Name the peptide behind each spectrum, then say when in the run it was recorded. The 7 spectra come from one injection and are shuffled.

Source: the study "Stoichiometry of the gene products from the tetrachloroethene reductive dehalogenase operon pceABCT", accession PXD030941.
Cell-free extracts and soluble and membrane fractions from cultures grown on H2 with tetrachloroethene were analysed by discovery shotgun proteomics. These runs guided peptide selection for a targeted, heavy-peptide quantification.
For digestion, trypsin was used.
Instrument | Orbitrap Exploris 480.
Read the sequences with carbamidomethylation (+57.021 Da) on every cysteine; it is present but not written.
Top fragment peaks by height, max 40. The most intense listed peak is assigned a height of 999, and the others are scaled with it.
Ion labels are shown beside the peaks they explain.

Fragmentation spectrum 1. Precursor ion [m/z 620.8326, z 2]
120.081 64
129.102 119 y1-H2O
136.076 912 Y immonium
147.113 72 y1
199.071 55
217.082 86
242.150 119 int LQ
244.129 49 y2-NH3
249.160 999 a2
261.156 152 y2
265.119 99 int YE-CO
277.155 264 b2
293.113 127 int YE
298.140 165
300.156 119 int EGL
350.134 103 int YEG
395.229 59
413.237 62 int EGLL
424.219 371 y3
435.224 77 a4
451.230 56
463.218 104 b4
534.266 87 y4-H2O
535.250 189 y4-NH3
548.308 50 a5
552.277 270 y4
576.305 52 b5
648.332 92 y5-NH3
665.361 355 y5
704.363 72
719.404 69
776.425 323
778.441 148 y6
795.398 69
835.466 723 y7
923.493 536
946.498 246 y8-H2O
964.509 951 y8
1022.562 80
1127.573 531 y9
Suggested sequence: IYEGLLQYNK
Certainty: 99%
RT (min): 57.3

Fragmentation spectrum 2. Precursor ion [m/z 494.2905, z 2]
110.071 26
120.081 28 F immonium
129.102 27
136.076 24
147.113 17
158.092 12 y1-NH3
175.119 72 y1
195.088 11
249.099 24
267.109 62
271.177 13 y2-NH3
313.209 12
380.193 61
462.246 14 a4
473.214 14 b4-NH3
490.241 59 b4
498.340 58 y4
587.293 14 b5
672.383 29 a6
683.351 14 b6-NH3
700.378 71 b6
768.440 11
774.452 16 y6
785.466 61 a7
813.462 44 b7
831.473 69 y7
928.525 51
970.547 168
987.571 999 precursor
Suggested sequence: RGFEPLLR
Certainty: 99%
RT (min): 52.7

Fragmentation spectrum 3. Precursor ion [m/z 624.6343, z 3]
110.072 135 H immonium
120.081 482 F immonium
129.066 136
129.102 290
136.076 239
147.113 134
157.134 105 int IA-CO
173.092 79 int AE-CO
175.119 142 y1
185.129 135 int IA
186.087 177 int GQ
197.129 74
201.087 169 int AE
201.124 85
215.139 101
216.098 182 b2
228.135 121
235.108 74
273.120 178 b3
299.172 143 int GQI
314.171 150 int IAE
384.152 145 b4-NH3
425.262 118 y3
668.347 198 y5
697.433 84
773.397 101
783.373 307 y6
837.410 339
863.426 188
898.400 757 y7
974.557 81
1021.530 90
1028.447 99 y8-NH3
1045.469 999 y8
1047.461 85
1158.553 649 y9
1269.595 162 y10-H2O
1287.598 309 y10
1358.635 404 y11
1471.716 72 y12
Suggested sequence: TNGQIAELFDDNEHIR
Certainty: 99%
RT (min): 59.0

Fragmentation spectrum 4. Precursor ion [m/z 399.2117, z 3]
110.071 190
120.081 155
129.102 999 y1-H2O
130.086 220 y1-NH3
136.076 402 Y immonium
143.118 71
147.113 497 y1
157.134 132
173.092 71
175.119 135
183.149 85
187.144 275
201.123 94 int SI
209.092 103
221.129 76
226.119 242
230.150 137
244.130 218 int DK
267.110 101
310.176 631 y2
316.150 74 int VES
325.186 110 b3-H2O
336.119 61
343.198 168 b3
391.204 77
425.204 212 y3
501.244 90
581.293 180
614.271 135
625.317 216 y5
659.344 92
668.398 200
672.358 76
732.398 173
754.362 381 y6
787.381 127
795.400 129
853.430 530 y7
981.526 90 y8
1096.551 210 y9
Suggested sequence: VDKVESIDYK
Certainty: 99%
RT (min): 42.1

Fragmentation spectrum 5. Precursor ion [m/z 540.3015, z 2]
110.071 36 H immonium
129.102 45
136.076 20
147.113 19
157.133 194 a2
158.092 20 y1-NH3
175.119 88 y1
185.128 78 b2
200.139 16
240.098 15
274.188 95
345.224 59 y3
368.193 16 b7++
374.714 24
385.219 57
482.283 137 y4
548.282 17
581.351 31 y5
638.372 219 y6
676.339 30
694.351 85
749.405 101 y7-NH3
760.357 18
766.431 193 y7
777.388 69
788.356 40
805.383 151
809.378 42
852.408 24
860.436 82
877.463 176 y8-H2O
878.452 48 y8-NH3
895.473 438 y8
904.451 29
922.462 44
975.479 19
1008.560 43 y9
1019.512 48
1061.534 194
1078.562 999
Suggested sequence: AIEQGVHGLR
Certainty: 99%
RT (min): 40.6

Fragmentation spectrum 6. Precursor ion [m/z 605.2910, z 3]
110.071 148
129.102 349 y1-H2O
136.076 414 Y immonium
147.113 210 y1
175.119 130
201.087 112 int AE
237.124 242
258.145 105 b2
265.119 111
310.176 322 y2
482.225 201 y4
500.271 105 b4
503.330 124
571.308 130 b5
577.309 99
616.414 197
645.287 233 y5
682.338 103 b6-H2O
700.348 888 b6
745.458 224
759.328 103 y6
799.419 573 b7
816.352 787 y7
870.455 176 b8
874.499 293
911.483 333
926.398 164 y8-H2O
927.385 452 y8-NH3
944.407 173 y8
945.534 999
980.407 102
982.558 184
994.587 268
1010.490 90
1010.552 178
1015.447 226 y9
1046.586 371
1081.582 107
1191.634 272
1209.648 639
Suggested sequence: KEEIAEVAQGNYGDYK
Certainty: 99%
RT (min): 49.0

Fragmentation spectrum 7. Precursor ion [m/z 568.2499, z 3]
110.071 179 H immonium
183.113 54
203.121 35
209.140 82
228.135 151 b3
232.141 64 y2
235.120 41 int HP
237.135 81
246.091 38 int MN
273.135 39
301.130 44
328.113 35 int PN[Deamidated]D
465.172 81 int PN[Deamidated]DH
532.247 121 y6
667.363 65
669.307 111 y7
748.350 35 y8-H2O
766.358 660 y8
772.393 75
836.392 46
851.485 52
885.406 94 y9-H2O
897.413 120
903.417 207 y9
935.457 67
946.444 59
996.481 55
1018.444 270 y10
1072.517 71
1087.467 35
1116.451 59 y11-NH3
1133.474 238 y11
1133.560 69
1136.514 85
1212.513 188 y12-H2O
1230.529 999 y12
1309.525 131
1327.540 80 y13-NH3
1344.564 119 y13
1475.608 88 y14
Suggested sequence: GAVMNPN[Deamidated]DHPHGGGEGR
Certainty: 98%
RT (min): 33.5